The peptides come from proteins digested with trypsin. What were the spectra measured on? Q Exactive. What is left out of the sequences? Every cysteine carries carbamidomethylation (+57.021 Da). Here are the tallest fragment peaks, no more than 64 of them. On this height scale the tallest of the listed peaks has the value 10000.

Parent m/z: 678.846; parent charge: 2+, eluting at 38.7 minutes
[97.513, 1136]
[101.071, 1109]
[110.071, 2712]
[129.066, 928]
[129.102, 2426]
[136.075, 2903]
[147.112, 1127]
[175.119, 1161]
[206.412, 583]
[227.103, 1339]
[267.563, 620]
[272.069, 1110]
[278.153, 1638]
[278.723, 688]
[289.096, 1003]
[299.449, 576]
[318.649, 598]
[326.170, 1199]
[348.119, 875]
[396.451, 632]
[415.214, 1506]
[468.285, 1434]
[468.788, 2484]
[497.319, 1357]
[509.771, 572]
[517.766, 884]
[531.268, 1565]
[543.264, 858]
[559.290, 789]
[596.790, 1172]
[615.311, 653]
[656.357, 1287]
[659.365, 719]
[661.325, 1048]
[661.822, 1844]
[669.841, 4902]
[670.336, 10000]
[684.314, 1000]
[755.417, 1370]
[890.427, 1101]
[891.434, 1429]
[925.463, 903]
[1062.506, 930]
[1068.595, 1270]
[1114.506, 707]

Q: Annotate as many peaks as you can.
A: y1 at 147.112, y2 at 278.153, y3 at 415.214, y4 at 543.264, y5 at 656.357, y6 at 755.417, y9 at 1068.595, b2 at 289.096, y1-H2O at 129.102, b2-NH3 at 272.069, b6-NH3 at 684.314, b8-NH3 at 925.463, b9-NH3 at 1062.506, b9-H2O++ at 531.268, b10-H2O++ at 596.790, a1 at 101.071, parent-H2O++ at 669.841, parent-NH3++ at 670.336, H immonium at 110.071

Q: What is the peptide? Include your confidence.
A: QCANKVLQHMK (0.99)